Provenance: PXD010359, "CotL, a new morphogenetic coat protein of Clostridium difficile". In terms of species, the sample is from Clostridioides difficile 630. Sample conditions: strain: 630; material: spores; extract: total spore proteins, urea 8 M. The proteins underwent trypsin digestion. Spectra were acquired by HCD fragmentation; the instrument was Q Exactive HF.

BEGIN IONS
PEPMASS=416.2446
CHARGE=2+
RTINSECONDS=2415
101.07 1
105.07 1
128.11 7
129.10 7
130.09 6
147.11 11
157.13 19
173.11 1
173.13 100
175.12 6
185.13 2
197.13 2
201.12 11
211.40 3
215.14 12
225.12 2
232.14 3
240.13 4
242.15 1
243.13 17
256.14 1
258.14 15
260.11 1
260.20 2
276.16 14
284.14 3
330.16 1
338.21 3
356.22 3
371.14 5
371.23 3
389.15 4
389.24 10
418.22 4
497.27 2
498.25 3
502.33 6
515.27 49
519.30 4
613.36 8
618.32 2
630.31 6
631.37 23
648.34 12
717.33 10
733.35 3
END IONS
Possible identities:
1. SIEIIEK [0.50]
2. TVEILEK [0.30]
Observed mass: 830.475 Da
Assigned peaks under the best match:
- y1+, 147.11
- y2+, 276.16
- y3+, 389.24
- y4+, 502.33
- y5+, 631.37
- b2+, 201.12
- b3+, 330.16
- y1-H2O+, 129.10
- y1-NH3+, 130.09
- y2-H2O+, 258.14
- y3-H2O+, 371.23
- y5-H2O+, 613.36
- a2+, 173.13
- internal-IE-CO, 215.14
- internal-IE-H2O, 225.12
- internal-IE, 243.13
- internal-IEI-H2O, 338.21
- internal-IEI, 356.22